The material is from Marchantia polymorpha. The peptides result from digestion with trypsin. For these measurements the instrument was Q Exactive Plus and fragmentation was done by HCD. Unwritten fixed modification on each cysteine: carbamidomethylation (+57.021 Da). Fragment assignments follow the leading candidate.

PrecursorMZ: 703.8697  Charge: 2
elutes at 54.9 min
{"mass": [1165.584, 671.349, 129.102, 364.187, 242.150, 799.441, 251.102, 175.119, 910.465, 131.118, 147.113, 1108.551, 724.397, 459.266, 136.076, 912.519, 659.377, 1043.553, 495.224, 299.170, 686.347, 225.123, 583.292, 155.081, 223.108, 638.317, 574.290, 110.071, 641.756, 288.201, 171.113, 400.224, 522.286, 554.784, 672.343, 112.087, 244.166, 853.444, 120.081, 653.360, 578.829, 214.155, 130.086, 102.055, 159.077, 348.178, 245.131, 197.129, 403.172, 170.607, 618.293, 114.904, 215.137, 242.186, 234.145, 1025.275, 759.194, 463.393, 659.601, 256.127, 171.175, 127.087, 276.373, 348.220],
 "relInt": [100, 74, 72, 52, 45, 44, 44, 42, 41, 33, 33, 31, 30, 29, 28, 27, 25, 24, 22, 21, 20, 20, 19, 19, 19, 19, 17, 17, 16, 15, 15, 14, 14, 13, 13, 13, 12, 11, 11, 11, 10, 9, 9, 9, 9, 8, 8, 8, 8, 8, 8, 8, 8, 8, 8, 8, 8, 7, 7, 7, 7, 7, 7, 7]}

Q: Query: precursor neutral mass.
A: A neutral mass of 1405.725 Da follows from (m/z − 1.00728) × 2.

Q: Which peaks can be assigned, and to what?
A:
mz,ion
175.119,y1
288.201,y2
653.360,y5
724.397,y6
853.444,y7
910.465,y8
1108.551,y10
554.784,y10 2+
1165.584,y11
583.292,y11 2+
242.150,b2
299.170,b3
574.290,y11-H2O 2+
638.317,y12-H2O 2+
225.123,b2-NH3
214.155,a2
256.127,internal GPT
102.055,immonium E
112.087,immonium R-NH3
136.076,immonium Y

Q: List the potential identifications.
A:
* LQGPTGEATYTIR, probability 0.99

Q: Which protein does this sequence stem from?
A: Fe2OG dioxygenase domain-containing protein (AXG93_1615s1130, A0A176VUH7), residues 189 to 201.

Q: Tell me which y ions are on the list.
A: y1, y2, y5, y6, y7, y8, y10 and y11.

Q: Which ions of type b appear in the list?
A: b2 and b3.

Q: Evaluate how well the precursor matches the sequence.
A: m/z calculated: 703.8673. Resulting error: +3.3 ppm.